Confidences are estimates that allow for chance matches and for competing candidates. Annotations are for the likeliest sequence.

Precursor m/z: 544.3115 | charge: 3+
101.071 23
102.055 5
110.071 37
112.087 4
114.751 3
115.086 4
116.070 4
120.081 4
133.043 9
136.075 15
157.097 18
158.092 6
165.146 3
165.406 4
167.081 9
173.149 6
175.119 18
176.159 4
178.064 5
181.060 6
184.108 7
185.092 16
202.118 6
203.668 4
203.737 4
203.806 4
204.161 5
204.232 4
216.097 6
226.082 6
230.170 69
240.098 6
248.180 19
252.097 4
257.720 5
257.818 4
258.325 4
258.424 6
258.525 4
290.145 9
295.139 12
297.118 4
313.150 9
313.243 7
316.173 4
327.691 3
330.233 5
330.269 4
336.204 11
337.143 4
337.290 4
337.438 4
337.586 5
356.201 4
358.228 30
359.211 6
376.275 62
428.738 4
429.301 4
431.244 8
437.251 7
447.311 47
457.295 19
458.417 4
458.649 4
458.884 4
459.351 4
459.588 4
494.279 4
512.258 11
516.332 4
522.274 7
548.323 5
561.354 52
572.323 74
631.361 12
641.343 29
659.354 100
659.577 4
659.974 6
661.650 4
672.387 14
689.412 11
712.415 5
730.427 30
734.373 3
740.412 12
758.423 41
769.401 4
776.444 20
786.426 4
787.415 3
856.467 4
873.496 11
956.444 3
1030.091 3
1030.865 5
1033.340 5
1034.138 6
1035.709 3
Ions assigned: y1 +K(+229.16) 376.275, y2 +A 447.311, y3 +N 561.354, y4 +Q 689.412, y5 +S 776.444, y6 +P 873.496, y6^2 437.251, b1 +(+229.16)-Q 358.228, b2 +V 457.295, b3 +D 572.323, b4 +S 659.354, b5 +V 758.423, y4-17 672.387, y6-17 856.467, y6-17^2 428.738, b4-18 641.343, b5-18 740.412, a1 330.233, a2 429.301, a4 631.361, a5 730.427, internal PS-28 157.097, internal PS-18 167.081, internal PS 185.092, internal SQ 216.097, internal PSQ-18 295.139, internal PSQ 313.150, imm. Q 101.071, cleaved tag 230.170
Peptide: (+229.16)-QVDSVPSQNAK(+229.16) - firm
Mods: a TMT 6/10/11-plex tag on the N-terminus and a TMT 6/10/11-plex tag on K11; Monoisotopic mass: 1629.9092 Da; Precursor error: +2.1 ppm; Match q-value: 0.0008; Order taken from the database: none

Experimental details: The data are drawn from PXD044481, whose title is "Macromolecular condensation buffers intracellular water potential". Sampled organism(s): Mus musculus. Digest: trypsin. Tandem mass spectra were obtained on Q Exactive by means of HCD fragmentation.